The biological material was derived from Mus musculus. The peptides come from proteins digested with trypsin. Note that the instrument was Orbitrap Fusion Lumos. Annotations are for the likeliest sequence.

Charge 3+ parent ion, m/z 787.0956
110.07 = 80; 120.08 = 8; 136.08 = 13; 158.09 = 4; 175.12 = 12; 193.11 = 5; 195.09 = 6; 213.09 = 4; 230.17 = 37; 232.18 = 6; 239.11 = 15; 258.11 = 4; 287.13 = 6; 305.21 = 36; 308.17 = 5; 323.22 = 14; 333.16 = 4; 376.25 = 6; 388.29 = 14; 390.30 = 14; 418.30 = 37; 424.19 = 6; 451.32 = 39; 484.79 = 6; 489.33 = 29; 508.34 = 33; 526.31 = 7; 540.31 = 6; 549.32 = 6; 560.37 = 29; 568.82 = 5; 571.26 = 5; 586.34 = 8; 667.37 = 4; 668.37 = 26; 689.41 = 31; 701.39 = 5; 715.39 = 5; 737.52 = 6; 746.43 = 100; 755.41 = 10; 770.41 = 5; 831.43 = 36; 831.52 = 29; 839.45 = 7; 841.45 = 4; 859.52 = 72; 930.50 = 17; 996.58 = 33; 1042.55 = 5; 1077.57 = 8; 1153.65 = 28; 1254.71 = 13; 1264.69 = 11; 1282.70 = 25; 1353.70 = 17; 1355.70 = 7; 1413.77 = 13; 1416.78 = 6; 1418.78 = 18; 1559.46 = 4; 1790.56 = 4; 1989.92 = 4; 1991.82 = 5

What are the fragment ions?
110.07	H immonium
120.08	F immonium
136.08	Y immonium
239.11	int HT
258.11	int AEG
287.13	int TGQ
305.21	intact tag
308.17	int GIH
333.16	int GQF
390.30	a1
418.30	b1
424.19	int HTGQ
451.32	y1
489.33	b2
508.34	y2
540.31	b8-H2O²⁺
549.32	b8²⁺
560.37	b3
568.82	b9-H2O²⁺
668.37	y3
689.41	b4
715.39	b11²⁺
746.43	b5
831.43	y4
831.52	a6
859.52	b6
930.50	y5
996.58	b7
1077.57	y6
1254.71	a10
1264.69	b10-H2O
1282.70	b10

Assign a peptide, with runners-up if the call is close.
[TMTpro]-IAAEGIHTGQFVYC[Carbamidomethyl]GK[TMTpro]
Probability correct: 99%